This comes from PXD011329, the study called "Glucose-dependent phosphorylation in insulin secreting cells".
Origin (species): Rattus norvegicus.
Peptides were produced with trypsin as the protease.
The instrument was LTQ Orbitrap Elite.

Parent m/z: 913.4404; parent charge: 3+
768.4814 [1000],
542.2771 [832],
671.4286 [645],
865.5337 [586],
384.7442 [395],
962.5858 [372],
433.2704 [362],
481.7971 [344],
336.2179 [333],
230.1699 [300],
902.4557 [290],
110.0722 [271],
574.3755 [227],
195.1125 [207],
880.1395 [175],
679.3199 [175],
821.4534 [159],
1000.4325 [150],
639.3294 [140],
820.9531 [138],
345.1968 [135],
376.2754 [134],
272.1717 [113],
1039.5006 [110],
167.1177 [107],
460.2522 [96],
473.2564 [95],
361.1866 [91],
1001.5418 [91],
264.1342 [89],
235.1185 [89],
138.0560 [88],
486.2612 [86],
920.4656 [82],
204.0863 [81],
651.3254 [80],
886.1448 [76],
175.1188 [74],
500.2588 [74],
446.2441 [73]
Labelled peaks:
imm H	110.0722
int. PP-CO	167.1177
int. PP	195.1125
whole tag	230.1699
int. HP	235.1185
y4^2+	336.2179
b1	345.1968
y1	376.2754
y5^2+	384.7442
y6^2+	433.2704
b2	473.2564
y7^2+	481.7971
b3-H3PO4	542.2771
y3	574.3755
b4-H3PO4	639.3294
y4	671.4286
int. PPPSYH	679.3199
y5	768.4814
y13^2+	820.9531
y13^2+ 13C	821.4534
y6	865.5337
y7	962.5858
b7-H3PO4	1000.4325
Best candidate: [+229.1629]-DQS[+79.9663]PPPS[+79.9663]PPPSYHPPPPPTK[+229.1629] (highly likely); or [+229.1629]-DQS[+79.9663]PPPSPPPS[+79.9663]YHPPPPPTK[+229.1629] (less likely)
The site of the modification is ambiguous.
PTMs: a TMT 6/10/11-plex tag on the N-terminus, phosphorylation on S3, phosphorylation on S7 and a TMT 6/10/11-plex tag on K20
Chemical formula: C114[13C]8H184N26[15N]2O39P2
Error: +1.2 ppm
Explained intensity: 80%
Organism: Rattus norvegicus
Observed mass: 2737.299 Da